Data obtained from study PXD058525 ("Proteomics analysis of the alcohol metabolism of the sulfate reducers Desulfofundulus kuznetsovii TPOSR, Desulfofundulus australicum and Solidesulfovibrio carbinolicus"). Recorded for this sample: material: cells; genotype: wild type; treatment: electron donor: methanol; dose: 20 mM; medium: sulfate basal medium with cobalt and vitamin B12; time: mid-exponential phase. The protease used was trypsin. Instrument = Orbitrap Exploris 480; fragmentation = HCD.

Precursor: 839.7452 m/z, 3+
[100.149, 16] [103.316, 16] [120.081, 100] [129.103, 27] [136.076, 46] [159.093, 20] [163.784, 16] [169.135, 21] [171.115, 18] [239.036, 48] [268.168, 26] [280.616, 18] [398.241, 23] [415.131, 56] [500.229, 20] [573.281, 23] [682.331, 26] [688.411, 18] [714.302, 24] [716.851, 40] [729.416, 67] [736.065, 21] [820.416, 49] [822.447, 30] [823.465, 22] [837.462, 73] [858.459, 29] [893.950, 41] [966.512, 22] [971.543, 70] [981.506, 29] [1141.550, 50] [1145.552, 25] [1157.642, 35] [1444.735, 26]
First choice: QMGDLWFPVASDFWPHGSLAQK
ID confidence: low, 60%
Other candidates: none
Peak identities: Imm-F = 120.081 | y1-H2O = 129.103 | Imm-W = 159.093 | PVA internal = 268.168 | b4-NH3 = 415.131 | b6-NH3 = 714.302 | y15 2+ = 820.416 | y8 = 837.462 | y16 2+ = 893.950 | b10 = 1145.552